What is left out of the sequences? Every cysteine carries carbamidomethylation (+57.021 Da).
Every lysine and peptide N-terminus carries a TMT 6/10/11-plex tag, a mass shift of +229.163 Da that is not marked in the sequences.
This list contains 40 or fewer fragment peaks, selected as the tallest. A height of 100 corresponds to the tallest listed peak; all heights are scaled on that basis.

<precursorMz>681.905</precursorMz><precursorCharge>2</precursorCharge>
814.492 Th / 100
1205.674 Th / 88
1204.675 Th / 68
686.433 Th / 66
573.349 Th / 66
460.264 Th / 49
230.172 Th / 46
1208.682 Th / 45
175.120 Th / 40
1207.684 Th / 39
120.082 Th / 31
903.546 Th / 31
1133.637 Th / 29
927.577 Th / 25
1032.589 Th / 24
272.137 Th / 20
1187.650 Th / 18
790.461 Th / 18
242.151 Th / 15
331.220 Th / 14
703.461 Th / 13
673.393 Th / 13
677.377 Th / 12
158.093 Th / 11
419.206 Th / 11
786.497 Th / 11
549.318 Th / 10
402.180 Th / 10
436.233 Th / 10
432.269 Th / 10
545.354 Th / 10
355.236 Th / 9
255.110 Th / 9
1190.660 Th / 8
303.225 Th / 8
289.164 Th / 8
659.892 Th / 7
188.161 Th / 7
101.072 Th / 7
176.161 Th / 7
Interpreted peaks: {"175.120": "y1 +R", "289.164": "y2 +N", "436.233": "y3 +F", "549.318": "y4 +I", "677.377": "y5 +Q", "790.461": "y6 +L", "903.546": "y7 +L", "1032.589": "y8 +E", "331.220": "b1 +T", "460.264": "b2 +E", "573.349": "b3 +L", "686.433": "b4 +L", "814.492": "b5 +Q", "927.577": "b6 +I", "158.093": "y1-NH3", "272.137": "y2-NH3", "419.206": "y3-NH3", "303.225": "a1", "432.269": "a2", "545.354": "a3", "786.497": "a5", "673.393": "precursor-NH3 2+", "242.151": "internal-LQ", "355.236": "internal-LLQ", "101.072": "imm Q", "120.082": "imm F", "230.172": "tag ion"}
Sequences that fit:
  TELLQIFNR, probability 99%
Modifications: only the fixed ones; Monoisotopic mass: 1361.7870 Da; Explained intensity: 66%; Backbone bonds with an ion: 8 of 8; Protein: Peptidase U32 (Dhaf_0229, B8G0M8); Protein positions: 296-304; Measured neutral mass: 1361.795 Da

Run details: The material is from Desulfitobacterium hafniense DCB-2. Conditions of this sample: strain: DCB-2; material: cells; extract: OFF-Gel peptide fraction; fraction: 07. The sample was digested using trypsin. Fragmentation was carried out by HCD, with Orbitrap Fusion Lumos as the instrument.